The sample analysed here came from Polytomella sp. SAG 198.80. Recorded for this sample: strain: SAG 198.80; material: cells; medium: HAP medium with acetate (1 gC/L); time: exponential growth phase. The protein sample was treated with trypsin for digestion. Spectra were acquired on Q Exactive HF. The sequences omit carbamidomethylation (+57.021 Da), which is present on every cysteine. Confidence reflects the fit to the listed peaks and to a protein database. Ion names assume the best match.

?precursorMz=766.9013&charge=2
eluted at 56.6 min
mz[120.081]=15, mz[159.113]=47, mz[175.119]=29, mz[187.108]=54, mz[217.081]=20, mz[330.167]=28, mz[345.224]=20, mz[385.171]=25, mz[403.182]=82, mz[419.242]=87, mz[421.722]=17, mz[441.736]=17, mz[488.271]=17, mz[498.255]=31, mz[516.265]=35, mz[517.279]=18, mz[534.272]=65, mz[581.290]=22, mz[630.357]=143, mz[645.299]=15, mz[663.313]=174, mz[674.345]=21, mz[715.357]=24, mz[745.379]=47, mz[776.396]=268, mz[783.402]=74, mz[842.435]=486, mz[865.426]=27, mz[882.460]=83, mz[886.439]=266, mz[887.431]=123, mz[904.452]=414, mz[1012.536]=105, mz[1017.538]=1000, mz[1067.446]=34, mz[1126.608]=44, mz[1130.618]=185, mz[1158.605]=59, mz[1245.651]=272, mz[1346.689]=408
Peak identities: y1 +R 175.119; y3 +ML 419.242; y4 +D 534.272; y5 +E 663.313; y6 +I 776.396; y7 +Q 904.452; y8 +L 1017.538; y9 +I 1130.618; y10 +D 1245.651; y11 +T 1346.689; b2 +SV 187.108; b4 +TD 403.182; b5 +I 516.265; y5-H2O 645.299; y7-H2O 886.439; y7-NH3 887.431; b4-H2O 385.171; b5-H2O 498.255; a2 159.113; a5 488.271; TD internal 217.081; TDI internal 330.167
Sequences that fit:
1. SVTDILQIEDMLR [0.99]
Elemental formula: C65H113N17O23S | Calculated monoisotopic mass: 1531.7916 Da | Precursor error: -2.3 ppm | Matched intensity: 74% | Bond coverage: 10 of 12 | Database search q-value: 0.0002 | Order not fixed by the main ion series: S1-V2, M11-L12